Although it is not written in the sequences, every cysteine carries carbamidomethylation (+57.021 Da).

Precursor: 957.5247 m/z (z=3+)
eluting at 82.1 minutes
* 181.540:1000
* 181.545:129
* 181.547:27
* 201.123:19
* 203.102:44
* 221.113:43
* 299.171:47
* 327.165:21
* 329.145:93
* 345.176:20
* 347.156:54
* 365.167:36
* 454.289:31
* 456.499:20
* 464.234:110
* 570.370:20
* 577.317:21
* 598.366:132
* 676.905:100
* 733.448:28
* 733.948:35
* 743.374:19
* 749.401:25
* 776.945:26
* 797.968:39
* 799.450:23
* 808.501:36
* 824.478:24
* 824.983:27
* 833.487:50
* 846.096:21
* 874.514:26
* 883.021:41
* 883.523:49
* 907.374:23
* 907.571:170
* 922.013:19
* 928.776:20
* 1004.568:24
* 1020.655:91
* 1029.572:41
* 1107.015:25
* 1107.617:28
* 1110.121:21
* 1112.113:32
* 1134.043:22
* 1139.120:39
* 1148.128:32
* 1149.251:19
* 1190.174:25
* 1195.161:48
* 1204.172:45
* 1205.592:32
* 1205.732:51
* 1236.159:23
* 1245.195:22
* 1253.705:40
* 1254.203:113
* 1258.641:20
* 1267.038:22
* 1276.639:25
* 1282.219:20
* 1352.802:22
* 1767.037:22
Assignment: RIQSIPLVIGQFLEAVDQNTAIVGSTT
Posterior probability: 99%
Next best: n/a
PTMs: none
Precursor mass error: -0.9 ppm
Intensity explained: 51%
Bond coverage: 18 of 26
Protein's organism: Homo sapiens
Termini: one end was not made by the enzyme
Interpreted peaks: b8 (907.571) | b5 (598.366) | b23++ M+1 (1254.203) | y5 (464.234) | b12++ (676.905) | b9 (1020.655) | y4-H2O (347.156) | b11 (1205.732) | b15++ (833.487) | b16++ M+1 (883.523) | b22-H2O++ (1195.161) | int(IGQ) (299.171) | b22++ (1204.172) | y2-H2O (203.102) | y2 (221.113) | b16++ (883.021) | b23++ (1253.705) | b21-NH3++ (1139.120) | b14++ (797.968) | y4 (365.167) | b7 (808.501) | b13++ M+1 (733.948) | y12 (1205.592) | b20++ (1112.113) | b8++ (454.289) | b13++ (733.448) | b15-H2O++ M+1 (824.983) | b16-NH3++ (874.514) | y13 (1276.639) | y8 (749.401) | b15-H2O++ (824.478) | b18++ (1004.568) | b12 (1352.802) | b23-NH3++ (1245.195) | y6 (577.317) | b24++ (1282.219) | a5 (570.370) | int(VGST) (345.176) | int(SI) (201.123)

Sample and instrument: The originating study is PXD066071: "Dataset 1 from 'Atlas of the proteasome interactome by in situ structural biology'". The sample analysed here came from Homo sapiens. Recorded for this sample: treatment: in situ SDA crosslinking with UV; fraction: SEC fraction 5. The proteins had been digested by trypsin. Mass spectrometer: Orbitrap Eclipse.